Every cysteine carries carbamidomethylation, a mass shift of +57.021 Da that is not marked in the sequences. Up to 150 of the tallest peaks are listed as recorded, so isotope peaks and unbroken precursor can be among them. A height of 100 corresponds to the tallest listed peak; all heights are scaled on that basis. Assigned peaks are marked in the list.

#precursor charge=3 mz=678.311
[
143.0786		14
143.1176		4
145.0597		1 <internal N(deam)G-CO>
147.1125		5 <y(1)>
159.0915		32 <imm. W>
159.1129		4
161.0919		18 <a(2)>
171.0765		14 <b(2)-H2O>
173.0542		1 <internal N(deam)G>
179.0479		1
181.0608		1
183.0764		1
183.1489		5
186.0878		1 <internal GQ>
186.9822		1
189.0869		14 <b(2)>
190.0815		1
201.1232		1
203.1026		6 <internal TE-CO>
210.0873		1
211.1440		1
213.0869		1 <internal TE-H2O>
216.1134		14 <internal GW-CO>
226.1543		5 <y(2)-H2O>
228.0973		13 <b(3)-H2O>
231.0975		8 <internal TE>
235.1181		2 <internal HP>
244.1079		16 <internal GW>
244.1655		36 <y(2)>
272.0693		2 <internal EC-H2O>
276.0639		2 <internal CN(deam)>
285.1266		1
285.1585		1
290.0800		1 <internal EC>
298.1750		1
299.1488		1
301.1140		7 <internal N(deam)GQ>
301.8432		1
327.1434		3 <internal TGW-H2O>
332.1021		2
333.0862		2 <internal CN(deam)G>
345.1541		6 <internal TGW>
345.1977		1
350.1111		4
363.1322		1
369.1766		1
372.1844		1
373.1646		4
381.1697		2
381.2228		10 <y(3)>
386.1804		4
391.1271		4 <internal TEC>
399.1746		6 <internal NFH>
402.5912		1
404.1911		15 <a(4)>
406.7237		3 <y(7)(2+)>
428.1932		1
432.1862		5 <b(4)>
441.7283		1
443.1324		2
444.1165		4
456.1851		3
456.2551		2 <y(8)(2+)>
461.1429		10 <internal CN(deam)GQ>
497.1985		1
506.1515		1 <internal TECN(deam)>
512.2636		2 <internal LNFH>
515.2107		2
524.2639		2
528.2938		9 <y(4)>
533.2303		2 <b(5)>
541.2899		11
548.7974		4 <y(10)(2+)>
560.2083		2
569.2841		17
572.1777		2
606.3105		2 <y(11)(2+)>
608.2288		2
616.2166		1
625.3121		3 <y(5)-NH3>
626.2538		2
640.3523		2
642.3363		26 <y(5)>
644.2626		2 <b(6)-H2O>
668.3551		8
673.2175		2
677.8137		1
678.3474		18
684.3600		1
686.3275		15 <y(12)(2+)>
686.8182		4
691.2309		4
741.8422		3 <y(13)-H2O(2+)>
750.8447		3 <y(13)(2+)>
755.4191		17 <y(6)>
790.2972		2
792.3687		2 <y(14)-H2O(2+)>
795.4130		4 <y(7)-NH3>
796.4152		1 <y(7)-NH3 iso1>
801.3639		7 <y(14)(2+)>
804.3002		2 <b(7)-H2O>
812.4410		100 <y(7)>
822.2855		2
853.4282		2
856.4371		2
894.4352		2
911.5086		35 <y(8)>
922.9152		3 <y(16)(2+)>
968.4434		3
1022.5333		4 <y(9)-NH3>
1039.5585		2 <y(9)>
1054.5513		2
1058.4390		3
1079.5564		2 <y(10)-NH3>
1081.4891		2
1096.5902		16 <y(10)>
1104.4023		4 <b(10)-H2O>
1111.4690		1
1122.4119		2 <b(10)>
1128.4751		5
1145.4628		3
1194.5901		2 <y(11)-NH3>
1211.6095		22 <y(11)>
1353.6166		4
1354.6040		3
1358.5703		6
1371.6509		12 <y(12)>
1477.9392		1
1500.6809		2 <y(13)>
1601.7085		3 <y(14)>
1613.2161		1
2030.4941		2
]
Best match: STGWTECN(deam)GQVGLNFHPK
Assignment confidence: 99%
Next best: n/a
Modifications: deamidation on N8 | Elemental formula: C88H129N25O29S | Monoisotopic mass: 2031.9109 Da | Cleavages seen: 15 of 17 | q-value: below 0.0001 | Neutral mass: 2031.911 Da | Residues the ladder does not order: S1-T2, G3-W4

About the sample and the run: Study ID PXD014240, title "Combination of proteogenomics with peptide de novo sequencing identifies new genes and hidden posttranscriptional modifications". Source organism: Sordaria macrospora. Experimental condition: strain: R19027 (wild type); genotype: wild type; genome: PRJNA391581; material: mycelium; time: 7 days; medium: BMM liquid medium; method: trypsin digestion, pH 8. Proteolysis was carried out with trypsin.